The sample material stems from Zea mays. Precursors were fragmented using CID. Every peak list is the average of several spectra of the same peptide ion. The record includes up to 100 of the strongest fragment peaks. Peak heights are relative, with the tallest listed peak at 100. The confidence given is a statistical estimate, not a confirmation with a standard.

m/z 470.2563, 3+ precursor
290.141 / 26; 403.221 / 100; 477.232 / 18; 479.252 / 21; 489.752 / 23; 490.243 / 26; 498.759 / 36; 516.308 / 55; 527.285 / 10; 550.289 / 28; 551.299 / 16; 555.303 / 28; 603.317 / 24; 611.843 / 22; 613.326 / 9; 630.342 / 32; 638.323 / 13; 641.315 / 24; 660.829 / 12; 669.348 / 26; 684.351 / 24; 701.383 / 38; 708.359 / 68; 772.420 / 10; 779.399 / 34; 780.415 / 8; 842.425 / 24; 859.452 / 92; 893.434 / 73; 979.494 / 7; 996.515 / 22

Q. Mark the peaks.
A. 290.141 -> y2 | 403.221 -> y3 | 516.308 -> y4 | 630.342 -> y5 | 701.383 -> y6 | 772.420 -> y7 | 859.452 -> y8 | 996.515 -> y9 | 498.759 -> y9++ | 555.303 -> y10++ | 611.843 -> y11++ | 669.348 -> y12++ | 550.289 -> b5 | 708.359 -> b7 | 779.399 -> b8 | 893.434 -> b9 | 613.326 -> y5-NH3 | 684.351 -> y6-NH3 | 842.425 -> y8-NH3 | 979.494 -> y9-NH3 | 489.752 -> y9-H2O++ | 490.243 -> y9-NH3++ | 603.317 -> y11-NH3++ | 660.829 -> y12-NH3++ | 551.299 -> b11-H2O++ | 479.252 -> int. DLIH | 780.415 -> b8 iso1

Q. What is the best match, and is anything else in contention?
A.
1. ADLIHSAANLLDR (secure)